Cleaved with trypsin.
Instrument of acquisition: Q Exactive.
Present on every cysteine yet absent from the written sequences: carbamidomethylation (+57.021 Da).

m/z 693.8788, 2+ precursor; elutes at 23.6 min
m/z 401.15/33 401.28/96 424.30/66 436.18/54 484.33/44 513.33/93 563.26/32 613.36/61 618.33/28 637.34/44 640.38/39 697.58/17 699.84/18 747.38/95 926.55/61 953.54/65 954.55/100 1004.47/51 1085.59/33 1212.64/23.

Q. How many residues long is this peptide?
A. 11 residues in total.

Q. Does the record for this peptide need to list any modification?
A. Negative.

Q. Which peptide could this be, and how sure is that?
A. ILREQALECVR
Estimated probability: 99%

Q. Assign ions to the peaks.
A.
563.26: y4
637.34: y10^2
640.38: b5
747.38: y6
953.54: b8
1004.47: y8
1212.64: b10

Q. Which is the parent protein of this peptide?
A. Putative NADH:ubiquinone oxidoreductase 17.8 kDa subunit (CHLRE_12g555150v5, Q6V505), residues 71 to 81.

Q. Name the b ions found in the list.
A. b5, b8 and b10.

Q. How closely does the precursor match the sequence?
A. A theoretical m/z of 693.8797 puts the error at -1.3 ppm.

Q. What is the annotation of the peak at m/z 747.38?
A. The peak at m/z 747.38 is the ion y6, which here means the last 6 residues (ALECVR), charge 1+.